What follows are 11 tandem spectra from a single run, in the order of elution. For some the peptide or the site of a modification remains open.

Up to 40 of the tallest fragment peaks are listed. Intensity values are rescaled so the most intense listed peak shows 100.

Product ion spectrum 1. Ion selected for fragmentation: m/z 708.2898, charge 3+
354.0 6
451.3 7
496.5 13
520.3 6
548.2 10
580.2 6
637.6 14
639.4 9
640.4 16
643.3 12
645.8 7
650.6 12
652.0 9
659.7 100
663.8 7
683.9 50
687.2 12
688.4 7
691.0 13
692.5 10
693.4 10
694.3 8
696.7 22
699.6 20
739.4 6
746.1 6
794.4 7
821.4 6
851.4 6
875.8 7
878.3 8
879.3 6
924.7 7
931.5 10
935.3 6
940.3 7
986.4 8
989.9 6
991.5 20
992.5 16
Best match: [TMTpro]-EEEEGIS[Phospho]QESSEEEQ - 0.45; alternatively [TMTpro]-EEEEGISQESS[Phospho]EEEQ - 0.20; alternatively [TMTpro]-EEEEGISQES[Phospho]SEEEQ - 0.20
Same sequence; the site is what is uncertain.
Peaks accounted for under the best match:
- 692.5: b3+
- 821.4: b4+
- 878.3: b5+
- 991.5: b6+
- 496.5: b6++
- 659.7: b9-H3PO4++

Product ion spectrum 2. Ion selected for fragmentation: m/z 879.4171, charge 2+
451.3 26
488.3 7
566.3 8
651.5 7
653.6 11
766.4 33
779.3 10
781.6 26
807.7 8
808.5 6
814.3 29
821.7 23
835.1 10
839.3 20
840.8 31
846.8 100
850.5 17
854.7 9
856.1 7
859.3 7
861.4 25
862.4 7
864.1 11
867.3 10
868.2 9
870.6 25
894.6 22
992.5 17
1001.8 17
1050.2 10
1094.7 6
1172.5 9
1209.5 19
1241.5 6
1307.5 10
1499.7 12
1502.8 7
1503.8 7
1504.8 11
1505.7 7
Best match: [TMTpro]-NS[Phospho]YQDAEDK[TMTpro] - 0.99
Theoretical neutral mass: 1756.8166 Da
Explained intensity: 29%
Bond coverage: 4 of 8
Peaks accounted for:
- 451.3: y1+
- 566.3: y2+
- 766.4: y4+
- 1172.5: y7+
- 1307.5: b8+
- 1241.5: y8-H3PO4+
- 488.3: b2-H3PO4+
- 651.5: b3-H3PO4+
- 779.3: b4-H3PO4+
- 859.3: b4-H2O+
- 1209.5: b8-H3PO4+
- 992.5: b5+ or y6-NH3+
- 870.6: precursor-H2O++

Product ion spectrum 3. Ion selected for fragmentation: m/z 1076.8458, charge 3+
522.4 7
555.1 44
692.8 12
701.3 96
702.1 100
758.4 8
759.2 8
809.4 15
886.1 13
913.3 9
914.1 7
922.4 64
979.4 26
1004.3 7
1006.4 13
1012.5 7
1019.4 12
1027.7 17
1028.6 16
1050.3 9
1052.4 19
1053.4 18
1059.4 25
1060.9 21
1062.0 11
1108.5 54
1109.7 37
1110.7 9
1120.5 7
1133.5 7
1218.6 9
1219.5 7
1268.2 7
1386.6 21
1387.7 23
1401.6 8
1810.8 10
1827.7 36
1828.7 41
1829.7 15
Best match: [TMTpro]-QENSSNSS[Phospho]PAPETNPPVPSDGTEAK[TMTpro] - 0.35; alternatively [TMTpro]-QENS[Phospho]SNSSPAPETNPPVPSDGTEAK[TMTpro] - 0.25; alternatively [TMTpro]-QENSS[Phospho]NSSPAPETNPPVPSDGTEAK[TMTpro] - 0.20; alternatively [TMTpro]-QENSSNS[Phospho]SPAPETNPPVPSDGTEAK[TMTpro] - 0.10
Same sequence; the site is what is uncertain.
Peaks accounted for under the best match:
- 522.4: y2+
- 809.4: y5+
- 1108.5: y8+
- 555.1: y8++
- 1401.6: y11+
- 701.3: y11++
- 922.4: y15++
- 1006.4: y17++
- 1133.5: y19++
- 1218.6: b8+
- 1386.6: b10+
- 1827.7: b14+
- 1268.2: y22-H2O++
- 1120.5: b8-H3PO4+
- 1810.8: b14-NH3+
- 1052.4: b17-H2O++ or b17-NH3++
- 1060.9: b17++ or b18-H3PO4++
- 1219.5: b8+ M+1
- 1828.7: b14+ M+1

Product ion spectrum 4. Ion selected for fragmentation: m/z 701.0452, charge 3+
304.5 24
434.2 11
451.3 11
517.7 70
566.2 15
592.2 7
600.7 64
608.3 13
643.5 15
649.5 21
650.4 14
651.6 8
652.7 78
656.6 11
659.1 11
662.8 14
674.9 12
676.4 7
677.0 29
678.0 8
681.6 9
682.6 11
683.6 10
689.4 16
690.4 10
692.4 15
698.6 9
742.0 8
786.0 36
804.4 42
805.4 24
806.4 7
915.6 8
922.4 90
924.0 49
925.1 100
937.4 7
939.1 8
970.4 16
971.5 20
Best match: [TMTpro]-ESSPVPS[Phospho]PTLDRK[TMTpro] - 0.90; alternatively [TMTpro]-ESSPVPSPT[Phospho]LDRK[TMTpro] - 0.10
Same sequence; the site is what is uncertain.
Theoretical neutral mass: 2100.1113 Da
Explained intensity: 31%
Bond coverage: 6 of 12
Peaks accounted for under the best match:
- 451.3: y1+
- 517.7: y6++
- 600.7: y7++
- 649.5: y8++
- 434.2: b1+
- 608.3: b3+
- 804.4: b5+
- 742.0: y11-H3PO4++
- 970.4: b7-H3PO4+
- 681.6: b10-H2O++
- 805.4: b5+ M+1

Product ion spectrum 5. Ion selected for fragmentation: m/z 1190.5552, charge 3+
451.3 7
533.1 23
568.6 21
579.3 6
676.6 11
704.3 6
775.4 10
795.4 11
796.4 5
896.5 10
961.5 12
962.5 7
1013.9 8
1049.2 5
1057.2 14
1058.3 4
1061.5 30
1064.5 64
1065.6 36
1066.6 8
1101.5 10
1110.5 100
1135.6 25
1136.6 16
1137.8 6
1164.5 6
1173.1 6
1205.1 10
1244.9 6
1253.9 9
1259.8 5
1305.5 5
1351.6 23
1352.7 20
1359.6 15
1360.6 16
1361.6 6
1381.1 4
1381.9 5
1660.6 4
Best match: [TMTpro]-ATNLAGETES[Phospho]VSDC[Carbamidomethyl]ADNVSEAPATSEQK[TMTpro] - 0.45; alternatively [TMTpro]-ATNLAGET[Phospho]ESVSDC[Carbamidomethyl]ADNVSEAPATSEQK[TMTpro] - 0.20; alternatively [TMTpro]-ATNLAGETESVS[Phospho]DC[Carbamidomethyl]ADNVSEAPATSEQK[TMTpro] - 0.20
Same sequence; the site is what is uncertain.
Peaks accounted for under the best match:
- 451.3: y1+
- 579.3: y2+
- 795.4: y4+
- 896.5: y5+
- 1064.5: y7+
- 533.1: y7++
- 1135.6: y8+
- 568.6: y8++
- 1351.6: y10+
- 676.6: y10++
- 1013.9: y16++
- 1057.2: y17++
- 1305.5: y21++
- 704.3: b4+
- 775.4: b5+
- 961.5: b7+
- 1253.9: b21++
- 1360.6: y22-H2O++
- 1359.6: b11-H3PO4+
- 796.4: y4+ M+1
- 962.5: b7+ M+1
- 1065.6: y7+ M+1
- 1136.6: y8+ M+1
- 1352.7: y10+ M+1

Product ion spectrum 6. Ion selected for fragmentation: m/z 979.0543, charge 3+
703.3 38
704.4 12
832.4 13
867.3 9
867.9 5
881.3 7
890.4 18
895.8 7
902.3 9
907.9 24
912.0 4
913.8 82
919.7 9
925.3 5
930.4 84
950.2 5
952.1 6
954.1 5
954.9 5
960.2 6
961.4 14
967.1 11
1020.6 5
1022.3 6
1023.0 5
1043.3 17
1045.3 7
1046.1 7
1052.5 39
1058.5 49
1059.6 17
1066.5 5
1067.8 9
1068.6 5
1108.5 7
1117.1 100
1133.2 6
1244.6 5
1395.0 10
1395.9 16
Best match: [TMTpro]-DIFHC[Carbamidomethyl]DDDS[Phospho]DEGSPEEPSASDVQ - 0.50; alternatively [TMTpro]-DIFHC[Carbamidomethyl]DDDSDEGS[Phospho]PEEPSASDVQ - 0.40
Same sequence; the site is what is uncertain.
Peaks accounted for under the best match:
- 703.3: y7+
- 832.4: y8+
- 961.4: y9+
- 1058.5: y10+
- 867.3: b11++
- 895.8: b12++
- 1052.5: b15++
- 1117.1: b16++
- 1244.6: b19++
- 1395.0: b22++
- 890.4: b13-H3PO4++
- 930.4: b13-H2O++
- 1043.3: b15-H2O++
- 1067.8: b16-H3PO4++
- 704.4: y7+ M+1
- 1059.6: y10+ M+1

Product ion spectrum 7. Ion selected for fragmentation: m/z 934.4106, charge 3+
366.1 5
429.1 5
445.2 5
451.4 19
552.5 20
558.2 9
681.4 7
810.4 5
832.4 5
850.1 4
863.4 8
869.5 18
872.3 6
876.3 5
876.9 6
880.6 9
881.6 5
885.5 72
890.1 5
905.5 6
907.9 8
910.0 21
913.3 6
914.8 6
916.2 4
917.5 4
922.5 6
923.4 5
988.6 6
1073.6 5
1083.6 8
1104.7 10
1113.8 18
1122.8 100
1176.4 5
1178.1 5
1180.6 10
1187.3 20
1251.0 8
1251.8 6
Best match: [Acetyl]-AADEEPDS[Phospho]PSGALQTAAEEEETK[TMTpro] - 0.70; alternatively [Acetyl]-AADEEPDSPS[Phospho]GALQTAAEEEETK[TMTpro] - 0.10; alternatively [Acetyl]-AADEEPDSPSGALQT[Phospho]AAEEEETK[TMTpro] - 0.05
Same sequence; the site is what is uncertain.
Peaks accounted for under the best match:
- 451.4: y1+
- 552.5: y2+
- 681.4: y3+
- 810.4: y4+
- 1122.8: y18++
- 1187.3: y19++
- 429.1: b4+
- 558.2: b5+
- 922.5: y5-NH3+
- 1073.6: y18-H3PO4++
- 1113.8: y18-H2O++

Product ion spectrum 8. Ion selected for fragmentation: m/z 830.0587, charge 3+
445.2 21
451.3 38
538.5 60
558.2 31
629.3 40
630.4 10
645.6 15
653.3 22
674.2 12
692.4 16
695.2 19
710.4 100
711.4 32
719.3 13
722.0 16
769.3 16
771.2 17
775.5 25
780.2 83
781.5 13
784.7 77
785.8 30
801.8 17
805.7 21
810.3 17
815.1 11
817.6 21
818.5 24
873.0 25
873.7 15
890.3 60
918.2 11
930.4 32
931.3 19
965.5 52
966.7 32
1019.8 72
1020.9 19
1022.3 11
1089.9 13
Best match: [Acetyl]-MEAALADGEPDRSS[Phospho]LLGDSK[TMTpro] - 0.65; alternatively [Acetyl]-MEAALADGEPDRS[Phospho]SLLGDSK[TMTpro] - 0.30
Same sequence; the site is what is uncertain.
Peaks accounted for under the best match:
- 451.3: y1+
- 653.3: y3+
- 710.4: y4+
- 780.2: y11++
- 873.0: y13++
- 445.2: b4+
- 558.2: b5+
- 629.3: b6+
- 890.3: b16++
- 1019.8: b19++
- 692.4: y4-H2O+
- 784.7: b15-H3PO4++
- 930.4: b9+ or y14++
- 630.4: b6+ M+1
- 711.4: y4+ M+1

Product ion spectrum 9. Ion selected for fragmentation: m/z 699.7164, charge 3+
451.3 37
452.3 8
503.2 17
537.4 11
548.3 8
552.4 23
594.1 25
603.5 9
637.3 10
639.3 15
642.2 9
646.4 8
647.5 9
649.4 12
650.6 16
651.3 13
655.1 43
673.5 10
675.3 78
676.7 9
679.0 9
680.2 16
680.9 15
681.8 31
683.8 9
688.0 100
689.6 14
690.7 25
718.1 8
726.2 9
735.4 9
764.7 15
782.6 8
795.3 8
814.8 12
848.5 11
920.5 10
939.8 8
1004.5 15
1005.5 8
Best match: [TMTpro]-ETSIIGVS[Phospho]LSSSTK[TMTpro] - 0.65; alternatively [TMTpro]-ETSIIGVSLS[Phospho]SSTK[TMTpro] - 0.20; alternatively [TMTpro]-ETSIIGVSLSS[Phospho]STK[TMTpro] - 0.10
Same sequence; the site is what is uncertain.
Peaks accounted for under the best match:
- 451.3: y1+
- 552.4: y2+
- 639.3: y3+
- 726.2: y4+
- 681.8: y10++
- 735.4: b4+
- 848.5: b5+
- 1004.5: b7+
- 689.6: y11-H3PO4++
- 537.4: b8-H3PO4++
- 594.1: b9-H3PO4++
- 637.3: b10-H3PO4++
- 680.9: b11-H3PO4++
- 452.3: y1+ M+1
- 1005.5: b7+ M+1

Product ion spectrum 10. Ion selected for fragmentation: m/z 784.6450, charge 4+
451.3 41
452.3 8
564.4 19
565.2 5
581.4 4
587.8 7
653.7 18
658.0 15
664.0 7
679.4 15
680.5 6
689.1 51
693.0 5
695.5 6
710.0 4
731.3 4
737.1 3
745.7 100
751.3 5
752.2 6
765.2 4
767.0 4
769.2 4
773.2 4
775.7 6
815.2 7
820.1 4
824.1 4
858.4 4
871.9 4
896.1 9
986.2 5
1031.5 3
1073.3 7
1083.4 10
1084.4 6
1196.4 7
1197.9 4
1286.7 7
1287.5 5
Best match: [TMTpro]-HNLFEDNMALPSES[Phospho]VSSLTDLK[TMTpro] - 0.25; alternatively [TMTpro]-HNLFEDNMALPSESVS[Phospho]SLTDLK[TMTpro] - 0.20; alternatively [TMTpro]-HNLFEDNMALPSESVSS[Phospho]LTDLK[TMTpro] - 0.20; alternatively [TMTpro]-HNLFEDNMALPS[Phospho]ESVSSLTDLK[TMTpro] - 0.15
Same sequence; the site is what is uncertain.
Peaks accounted for under the best match:
- 451.3: y1+
- 564.4: y2+
- 679.4: y3+
- 775.7: y11++
- 824.1: y12++
- 587.8: b7++
- 653.7: b8++
- 689.1: b9++
- 745.7: b10++
- 1286.7: b20++
- 986.2: b15-H3PO4++
- 1073.3: b17-H3PO4++
- 452.3: y1+ M+1
- 565.2: y2+ M+1
- 680.5: y3+ M+1

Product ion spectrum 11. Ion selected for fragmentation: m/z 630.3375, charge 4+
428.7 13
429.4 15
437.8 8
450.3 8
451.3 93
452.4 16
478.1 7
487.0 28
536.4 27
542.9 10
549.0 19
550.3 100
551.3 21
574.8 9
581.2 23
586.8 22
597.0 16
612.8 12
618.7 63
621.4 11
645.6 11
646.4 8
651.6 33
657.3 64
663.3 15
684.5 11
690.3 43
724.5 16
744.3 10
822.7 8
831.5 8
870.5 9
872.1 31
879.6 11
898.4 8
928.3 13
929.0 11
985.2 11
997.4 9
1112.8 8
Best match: [TMTpro]-GS[Phospho]SQLDVNEEVEALIVK[TMTpro] - 0.45; alternatively [TMTpro]-GSS[Phospho]QLDVNEEVEALIVK[TMTpro] - 0.45
Same sequence; the site is what is uncertain.
Peaks accounted for under the best match:
- 451.3: y1+
- 550.3: y2+
- 663.3: y3+
- 724.5: y10++
- 831.5: y12++
- 744.3: b4+
- 872.1: b13++
- 928.3: b14++
- 985.2: b15++
- 879.6: b14-H3PO4++ or y13-NH3++
- 452.4: y1+ M+1
- 551.3: y2+ M+1

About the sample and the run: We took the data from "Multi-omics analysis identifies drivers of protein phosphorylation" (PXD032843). The sample originates from Mus musculus. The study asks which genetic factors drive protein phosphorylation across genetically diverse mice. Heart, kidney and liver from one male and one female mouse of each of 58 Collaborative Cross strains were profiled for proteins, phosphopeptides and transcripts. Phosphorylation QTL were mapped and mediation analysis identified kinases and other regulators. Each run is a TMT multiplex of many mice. Experimental condition: strain: Collaborative Cross strains (mixed in multiplex); material: kidney; treatment: fasted 6 hours; extract: Fe-NTA phosphopeptide enrichment; multiplexed samples: male and female mice of 58 Collaborative Cross strains plus pooled reference. Protease used: Lys-C. Note that fragmentation was by CID. Low-resolution MS/MS; allow 0.5 m/z on fragment masses.